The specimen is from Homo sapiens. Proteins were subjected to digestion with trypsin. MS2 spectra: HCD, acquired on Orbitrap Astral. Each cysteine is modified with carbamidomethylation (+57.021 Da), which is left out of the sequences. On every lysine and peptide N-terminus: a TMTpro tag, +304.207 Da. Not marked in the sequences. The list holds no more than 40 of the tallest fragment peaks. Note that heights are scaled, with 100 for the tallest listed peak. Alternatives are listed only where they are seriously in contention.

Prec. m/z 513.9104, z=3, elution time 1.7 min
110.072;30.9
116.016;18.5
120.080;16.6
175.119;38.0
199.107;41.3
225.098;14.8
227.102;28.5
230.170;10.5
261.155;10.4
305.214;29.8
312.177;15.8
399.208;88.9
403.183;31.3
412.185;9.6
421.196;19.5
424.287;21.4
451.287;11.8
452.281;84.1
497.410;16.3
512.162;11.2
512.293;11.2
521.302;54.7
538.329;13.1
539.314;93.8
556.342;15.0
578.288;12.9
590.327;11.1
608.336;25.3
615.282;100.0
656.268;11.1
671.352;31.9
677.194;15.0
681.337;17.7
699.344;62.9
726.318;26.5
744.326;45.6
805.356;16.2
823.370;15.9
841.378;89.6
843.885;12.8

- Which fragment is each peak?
  110.072	immonium H
120.080	immonium F
175.119	y1
199.107	internal PE-CO
225.098	internal SH
227.102	internal PE
305.214	tag ion
312.177	y2
399.208	y3
412.185	y7-H2O^2+
421.196	y7^2+
424.287	a1
452.281	b1
521.302	b2-H2O
539.314	b2
615.282	y5
671.352	a3
681.337	b3-H2O
699.344	b3
726.318	y6-H2O
744.326	y6
823.370	y7-H2O
841.378	y7

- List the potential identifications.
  {"FSCPETDSHR": 0.99}

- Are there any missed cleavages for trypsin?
  There are none.